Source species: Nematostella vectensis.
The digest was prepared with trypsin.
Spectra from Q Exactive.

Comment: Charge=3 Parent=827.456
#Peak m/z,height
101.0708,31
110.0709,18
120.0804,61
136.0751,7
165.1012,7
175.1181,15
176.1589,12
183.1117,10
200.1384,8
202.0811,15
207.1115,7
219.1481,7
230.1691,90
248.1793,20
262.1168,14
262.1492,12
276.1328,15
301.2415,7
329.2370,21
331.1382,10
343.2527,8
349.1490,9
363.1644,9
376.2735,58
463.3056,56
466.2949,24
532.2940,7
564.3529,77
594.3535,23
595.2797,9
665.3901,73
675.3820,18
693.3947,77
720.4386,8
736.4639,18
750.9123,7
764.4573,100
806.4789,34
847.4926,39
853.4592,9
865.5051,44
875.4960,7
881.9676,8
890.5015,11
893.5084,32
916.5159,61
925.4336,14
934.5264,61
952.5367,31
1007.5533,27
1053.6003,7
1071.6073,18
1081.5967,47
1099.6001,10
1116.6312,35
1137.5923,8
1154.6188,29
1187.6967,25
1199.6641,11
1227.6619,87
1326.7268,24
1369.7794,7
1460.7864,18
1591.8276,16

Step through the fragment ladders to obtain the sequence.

The uncharged mass of the precursor at m/z 827.456 (3+) is 2479.346 Da.

The y series goes from the C-terminus, and its starting value is water plus a proton (19.018):
y1 376.2735: +357.2557 = K(+229.16)
y2 463.3056: +87.0321 = S
y3 564.3529: +101.0473 = T
y4 693.3947: +129.0418 = E
y5 806.4789: +113.0842 = L/I
y6 893.5084: +87.0295 = S
y7 1007.5533: +114.0449 = N
y8 1154.6188: +147.0655 = F
The whole peptide (MH+) lies 1325.73 above the last y ion, matching a stretch of undetermined residues

b-ion ladder, read starting at the N-terminus, from a single proton (1.007):
b1 329.2370: +328.2297 = V with the terminal +229.16
b2 466.2949: +137.0579 = H
b3 594.3535: +128.0586 = Q
b4 665.3901: +71.0366 = A
b5 764.4573: +99.0672 = V
b6 865.5051: +101.0478 = T
b7 952.5367: +87.0316 = S
b8 1099.6001: +147.0634 = F
b9 1227.6619: +128.0618 = Q
b10 1326.7268: +99.0649 = V

The matched peptide is [TMT6plex]-VHQAVTSFQVFNSLETSK[TMT6plex], calculated mass 2479.348 Da. The steps do not tell L from I, so the letters chosen there are not shown by the ladders.

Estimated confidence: 0.99
Fragment ions: {"101.0708": "imm. Q", "110.0709": "imm. H", "120.0804": "imm. F", "202.0811": "internal NS", "230.1691": "tag ion", "262.1168": "internal FN", "276.1328": "internal FQ", "301.2415": "a1", "329.2370": "b1", "331.1382": "internal FNS-18", "349.1490": "internal FNS", "363.1644": "internal SFQ", "376.2735": "y1", "463.3056": "y2", "466.2949": "b2", "564.3529": "y3", "594.3535": "b3", "665.3901": "b4", "675.3820": "y4-18", "693.3947": "y4", "736.4639": "a5", "764.4573": "b5", "806.4789": "y5", "847.4926": "b6-18", "865.5051": "b6", "875.4960": "y6-18", "893.5084": "y6", "934.5264": "b7-18", "952.5367": "b7", "1007.5533": "y7", "1071.6073": "a8", "1081.5967": "b8-18", "1099.6001": "b8", "1137.5923": "y8-17", "1154.6188": "y8", "1199.6641": "a9", "1227.6619": "b9", "1326.7268": "b10"}